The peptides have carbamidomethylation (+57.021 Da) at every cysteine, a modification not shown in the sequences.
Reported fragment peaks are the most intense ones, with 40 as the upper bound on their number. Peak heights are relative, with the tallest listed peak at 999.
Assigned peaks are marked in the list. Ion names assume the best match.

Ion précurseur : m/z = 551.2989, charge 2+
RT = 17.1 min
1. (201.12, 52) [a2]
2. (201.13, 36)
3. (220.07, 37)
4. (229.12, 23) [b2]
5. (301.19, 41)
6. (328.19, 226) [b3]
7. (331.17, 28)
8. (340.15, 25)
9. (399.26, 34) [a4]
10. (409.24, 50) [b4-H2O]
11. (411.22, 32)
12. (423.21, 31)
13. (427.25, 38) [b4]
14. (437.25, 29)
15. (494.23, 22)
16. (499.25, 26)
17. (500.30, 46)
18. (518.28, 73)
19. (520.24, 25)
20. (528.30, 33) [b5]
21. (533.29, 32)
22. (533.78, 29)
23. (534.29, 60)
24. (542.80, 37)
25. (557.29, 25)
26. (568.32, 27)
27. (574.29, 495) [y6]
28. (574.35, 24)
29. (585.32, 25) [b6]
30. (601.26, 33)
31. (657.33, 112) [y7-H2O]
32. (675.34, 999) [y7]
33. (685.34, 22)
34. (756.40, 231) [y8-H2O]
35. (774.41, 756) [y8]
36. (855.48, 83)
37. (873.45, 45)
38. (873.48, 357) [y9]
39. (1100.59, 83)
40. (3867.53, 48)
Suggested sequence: EVVVTGSSAPR, probability 0.99
Mods: none; Precursor error: +0.6 ppm; Intensity explained: 77%; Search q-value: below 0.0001

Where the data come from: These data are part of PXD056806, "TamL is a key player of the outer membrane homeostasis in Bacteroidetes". The sample analysed here came from Flavobacterium johnsoniae. Recorded for this sample: medium: CYE medium. The proteins underwent trypsin digestion. Spectrometer: timsTOF Pro.